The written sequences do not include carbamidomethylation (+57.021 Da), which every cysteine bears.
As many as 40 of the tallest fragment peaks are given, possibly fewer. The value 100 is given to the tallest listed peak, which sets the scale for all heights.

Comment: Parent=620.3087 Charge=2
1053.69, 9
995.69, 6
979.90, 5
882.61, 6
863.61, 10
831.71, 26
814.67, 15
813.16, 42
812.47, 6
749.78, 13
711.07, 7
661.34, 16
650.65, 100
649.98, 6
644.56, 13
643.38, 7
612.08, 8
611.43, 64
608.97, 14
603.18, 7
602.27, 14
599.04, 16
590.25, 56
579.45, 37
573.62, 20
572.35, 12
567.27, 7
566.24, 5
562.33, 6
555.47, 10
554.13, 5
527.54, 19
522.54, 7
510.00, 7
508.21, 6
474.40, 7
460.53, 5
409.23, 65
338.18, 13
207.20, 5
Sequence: GEW(kyn)NVAGIAYR, high, 90%
Formula: C55H82N16O17; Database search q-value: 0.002; Observed mass: 1238.603 Da; Stretches of unproven order: G1-E2, Y10-R11
Fragment assignments: 338.18 is y2+ | 409.23 is y3+ | 474.40 is b4-NH3+ | 522.54 is y4+ | 527.54 is y9++ | 572.35 is b5-H2O+ | 579.45 is y5+ | 590.25 is b5+ | 611.43 is prec-H2O++ | 643.38 is b6-H2O+ | 644.56 is b6-NH3+ | 650.65 is y6+ | 661.34 is b6+ | 749.78 is y7+ | 814.67 is b8-NH3+ | 831.71 is b8+ | 863.61 is y8+ | 1053.69 is y9+

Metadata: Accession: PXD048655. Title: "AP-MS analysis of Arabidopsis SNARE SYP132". Species sampled: Arabidopsis thaliana. Sample conditions: material: plasma membrane fraction, GFP-trap co-immunoprecipitate. The peptides come from proteins digested with trypsin. Fragment spectra were generated by CID and measured on LTQ Orbitrap Elite. The fragment scans are low resolution (about ±0.5 m/z).